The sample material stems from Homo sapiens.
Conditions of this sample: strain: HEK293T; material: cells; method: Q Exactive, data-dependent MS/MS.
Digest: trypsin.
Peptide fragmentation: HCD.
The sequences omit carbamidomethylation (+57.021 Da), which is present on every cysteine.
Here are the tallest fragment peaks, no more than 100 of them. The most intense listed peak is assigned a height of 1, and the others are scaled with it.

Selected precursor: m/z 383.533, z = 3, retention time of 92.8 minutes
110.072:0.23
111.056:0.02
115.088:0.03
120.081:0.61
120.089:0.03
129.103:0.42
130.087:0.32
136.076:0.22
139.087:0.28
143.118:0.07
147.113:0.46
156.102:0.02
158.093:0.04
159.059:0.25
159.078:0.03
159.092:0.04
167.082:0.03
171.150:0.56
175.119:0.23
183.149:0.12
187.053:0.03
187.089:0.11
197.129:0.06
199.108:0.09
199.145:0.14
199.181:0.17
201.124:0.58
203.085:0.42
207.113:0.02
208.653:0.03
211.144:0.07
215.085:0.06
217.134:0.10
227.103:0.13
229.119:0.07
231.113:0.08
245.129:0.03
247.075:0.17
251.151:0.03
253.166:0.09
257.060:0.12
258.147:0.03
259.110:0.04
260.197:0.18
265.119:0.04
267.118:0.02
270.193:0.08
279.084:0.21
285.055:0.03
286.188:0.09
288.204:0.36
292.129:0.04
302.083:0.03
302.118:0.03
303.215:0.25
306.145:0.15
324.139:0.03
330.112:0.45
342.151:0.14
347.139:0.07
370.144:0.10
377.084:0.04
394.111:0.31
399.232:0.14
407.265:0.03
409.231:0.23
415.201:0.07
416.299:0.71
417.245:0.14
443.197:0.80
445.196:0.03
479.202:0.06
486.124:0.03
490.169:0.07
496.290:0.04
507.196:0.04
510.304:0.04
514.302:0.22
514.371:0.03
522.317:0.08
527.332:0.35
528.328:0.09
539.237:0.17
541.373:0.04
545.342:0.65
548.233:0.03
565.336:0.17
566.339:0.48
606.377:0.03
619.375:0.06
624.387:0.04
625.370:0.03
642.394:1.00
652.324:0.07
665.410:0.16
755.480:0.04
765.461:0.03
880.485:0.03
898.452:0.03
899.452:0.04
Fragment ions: 147.113 is y1+ +K, 303.215 is y2+ +R, 416.299 is y3+ +I, 208.653 is y3++, 545.342 is y4+ +E, 642.394 is y5+ +P, 755.480 is y6+ +I, 279.084 is b2+ +M(ox)M, 394.111 is b3+ +D, 507.196 is b4+ +I, 129.103 is y1-H2O+, 130.087 is y1-NH3+, 286.188 is y2-NH3+, 527.332 is y4-H2O+, 624.387 is y5-H2O+, 625.370 is y5-NH3+, 215.085 is b2-CH4SO+, 330.112 is b3-CH4SO+, 443.197 is b4-CH4SO+, 479.202 is a4+, 496.290 is internal PEIR
Top hit: M(ox)MDIPEIRK (0.85); MM(ox)DIPEIRK (0.15)
Elemental formula: C48H85N13O15S2
Calculated mass: 1147.5730 Da
From protein: Protein CMSS1 (CMSS1, Q9BQ75)
Location: 247-255
Protein's organism: Homo sapiens
Order not fixed by the main ion series: M1-M2